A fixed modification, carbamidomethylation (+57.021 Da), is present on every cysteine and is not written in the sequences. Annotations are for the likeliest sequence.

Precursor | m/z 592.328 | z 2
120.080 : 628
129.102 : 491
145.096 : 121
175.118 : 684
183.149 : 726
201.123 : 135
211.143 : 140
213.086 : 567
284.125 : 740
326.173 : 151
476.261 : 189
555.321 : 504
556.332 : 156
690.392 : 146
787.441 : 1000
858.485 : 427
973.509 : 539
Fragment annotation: 175.118 is y1; 476.261 is y4; 690.392 is y6; 787.441 is y7; 858.485 is y8; 973.509 is y9; 211.143 is b2; 326.173 is b3; 183.149 is a2; 213.086 is internal PD; 284.125 is internal PDA; 120.080 is immonium F
Peptide: LPDAPITPGFR
Est. probability: 99%
Alternatives: none
Intensity explained: 81%; Cleavages seen: 6 of 10; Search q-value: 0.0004; Measured neutral mass: 1182.641 Da

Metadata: Biological source: Arabidopsis thaliana. The peptides result from digestion with trypsin. Data were collected with HCD fragmentation on Q Exactive.